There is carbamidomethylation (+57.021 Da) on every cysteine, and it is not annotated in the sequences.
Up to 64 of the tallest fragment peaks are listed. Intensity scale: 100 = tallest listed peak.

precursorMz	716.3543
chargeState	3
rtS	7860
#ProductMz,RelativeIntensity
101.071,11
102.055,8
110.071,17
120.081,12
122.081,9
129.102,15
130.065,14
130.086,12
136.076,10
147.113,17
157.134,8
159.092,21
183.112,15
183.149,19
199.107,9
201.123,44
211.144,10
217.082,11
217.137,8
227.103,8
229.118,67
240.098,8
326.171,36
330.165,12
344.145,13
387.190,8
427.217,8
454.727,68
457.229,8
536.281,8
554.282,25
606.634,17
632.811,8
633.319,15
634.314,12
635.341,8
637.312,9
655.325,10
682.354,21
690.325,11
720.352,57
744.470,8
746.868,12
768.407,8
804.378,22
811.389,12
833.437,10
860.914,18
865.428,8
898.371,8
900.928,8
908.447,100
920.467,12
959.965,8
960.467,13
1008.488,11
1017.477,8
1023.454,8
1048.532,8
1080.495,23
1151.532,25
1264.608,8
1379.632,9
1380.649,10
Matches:
#1 LDTPLDIDIAGDPEYERSK, probability 99%
Elemental formula: C93H147N23O35
Cleavages seen: 15 of 18
Observed mass: 2146.041 Da
Peak identities:
102.055	immonium E
129.102	y1-H2O
130.086	y1-NH3
136.076	immonium Y
147.113	y1
183.149	internal-PL-CO
199.107	internal-TP
201.123	a2
211.144	internal-PL
217.082	internal-DT
227.103	internal-PE
229.118	b2
326.171	internal-PLD
330.165	b3
344.145	internal-DID
427.217	b4
454.727	y7²⁺
457.229	internal-LDID
554.282	internal-PLDID
606.634	y16³⁺
632.811	y11²⁺
637.312	b6-H2O
655.325	b6
682.354	y5
690.325	y12²⁺
746.868	y13²⁺
768.407	b7
804.378	y14²⁺
811.389	y6
860.914	y15²⁺
865.428	b8-H2O
900.928	y16-NH3²⁺
908.447	y7
959.965	y17²⁺
960.467	y17²⁺ isotope
1008.488	y18-H2O²⁺
1017.477	y18²⁺
1023.454	y8
1080.495	y9
1151.532	y10
1264.608	y11
1379.632	y12

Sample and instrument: Species of origin: Homo sapiens. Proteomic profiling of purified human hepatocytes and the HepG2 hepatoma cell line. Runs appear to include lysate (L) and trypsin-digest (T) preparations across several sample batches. Sample details: method: Q Exactive, LC-MS/MS. Which fragmentation method? HCD.